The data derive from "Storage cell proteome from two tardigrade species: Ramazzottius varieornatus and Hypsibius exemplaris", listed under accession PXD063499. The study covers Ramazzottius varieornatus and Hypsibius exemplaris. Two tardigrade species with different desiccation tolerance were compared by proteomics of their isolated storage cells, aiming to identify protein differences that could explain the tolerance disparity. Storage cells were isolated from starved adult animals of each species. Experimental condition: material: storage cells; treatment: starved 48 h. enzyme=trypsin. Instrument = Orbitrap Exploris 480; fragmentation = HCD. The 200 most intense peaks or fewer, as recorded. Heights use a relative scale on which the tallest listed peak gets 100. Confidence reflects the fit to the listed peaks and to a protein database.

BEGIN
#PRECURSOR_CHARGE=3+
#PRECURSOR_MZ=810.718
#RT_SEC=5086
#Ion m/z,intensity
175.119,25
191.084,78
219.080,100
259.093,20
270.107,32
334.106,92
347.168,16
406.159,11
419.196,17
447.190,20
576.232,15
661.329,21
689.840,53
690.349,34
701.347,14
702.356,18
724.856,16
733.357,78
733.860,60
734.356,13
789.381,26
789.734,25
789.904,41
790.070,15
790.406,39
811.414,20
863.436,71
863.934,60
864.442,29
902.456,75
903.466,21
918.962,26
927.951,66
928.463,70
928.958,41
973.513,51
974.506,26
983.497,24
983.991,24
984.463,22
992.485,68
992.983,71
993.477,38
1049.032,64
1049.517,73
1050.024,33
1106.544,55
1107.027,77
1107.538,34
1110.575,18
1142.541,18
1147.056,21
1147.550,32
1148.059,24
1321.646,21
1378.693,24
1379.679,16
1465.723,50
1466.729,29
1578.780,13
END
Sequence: M[Oxidation]ADLEEFISGPNHASIQQVGDR
Chance of being right: 99%
Modified residues: oxidation on M1; Chemical formula: C102H160N30O37S; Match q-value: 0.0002; Observed mass: 2429.132 Da; Order taken from the database: M1-A2, P11-N12, S15-I16, Q17-V19, G20-D21
Peak annotations: 219.08 = b2, 334.11 = b3, 191.08 = a2, 733.36 = y14^2, 902.46 = y8, 992.98 = y18^2+i, 863.44 = y16^2, 992.49 = y18^2, 927.95 = y17^2, 1049.03 = y19^2, 733.86 = y14^2+i, 863.93 = y16^2+i, 1106.54 = y20^2, 689.84 = y13^2, 973.51 = y9, 1465.72 = y14, 789.90 = y15^2, 790.41 = y15^2+i, 993.48 = y18^2+2i, 270.11 = b3-CH4SO, 864.44 = y16^2+2i, 1466.73 = y14+i, 789.38 = precursor-CH4SO^3, 918.96 = y17-H2O^2, 175.12 = y1, 1378.69 = y13, 984.46 = b18-NH3^2, 1321.65 = y12, 661.33 = y12^2, 903.47 = y8+i, 447.19 = b4, 259.09 = int(EE), 1142.54 = b11-CH4SO, 702.36 = y6, 1110.58 = y10, 419.20 = a4, 724.86 = y14-NH3^2, 347.17 = y3, 576.23 = b5, 734.36 = y14^2+2i, 1578.78 = y15, 406.16 = int(EEF)